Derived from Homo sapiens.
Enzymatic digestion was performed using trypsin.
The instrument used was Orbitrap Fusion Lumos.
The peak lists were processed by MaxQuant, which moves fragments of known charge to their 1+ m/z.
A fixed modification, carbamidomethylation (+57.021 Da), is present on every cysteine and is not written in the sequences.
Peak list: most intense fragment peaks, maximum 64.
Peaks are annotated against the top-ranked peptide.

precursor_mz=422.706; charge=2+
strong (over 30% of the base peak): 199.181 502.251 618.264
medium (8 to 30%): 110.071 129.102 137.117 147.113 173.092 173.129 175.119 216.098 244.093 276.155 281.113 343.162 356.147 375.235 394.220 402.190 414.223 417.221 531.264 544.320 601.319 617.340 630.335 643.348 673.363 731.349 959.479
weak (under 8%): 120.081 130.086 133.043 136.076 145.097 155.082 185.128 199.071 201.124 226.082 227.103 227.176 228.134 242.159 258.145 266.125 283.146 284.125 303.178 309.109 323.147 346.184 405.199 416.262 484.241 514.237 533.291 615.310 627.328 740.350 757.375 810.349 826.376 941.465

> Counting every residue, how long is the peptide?
Residue count: 7.

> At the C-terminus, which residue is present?
Lysine, written K.

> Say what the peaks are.
ion	m/z
y1 +K	147.11
y2 +E	276.16
y3 +E	405.20
y4 +P	502.25
y5 +V	601.32
b2 +NE	244.09
b3 +V	343.16
y1-H2O	129.10
y1-NH3	130.09
y2-H2O	258.15
y4-H2O	484.24
b2-H2O	226.08
a2	216.10
internal-PEE	356.15

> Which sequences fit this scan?
1. NEVPEEK, 99%

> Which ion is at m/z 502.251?
The peak at m/z 502.251 is y4: the last 4 residues (PEEK), charge 1+.

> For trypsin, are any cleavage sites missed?
No.

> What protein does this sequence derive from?
Plasma membrane calcium-transporting ATPase 4 (ATP2B4, P23634), residues 555 to 561.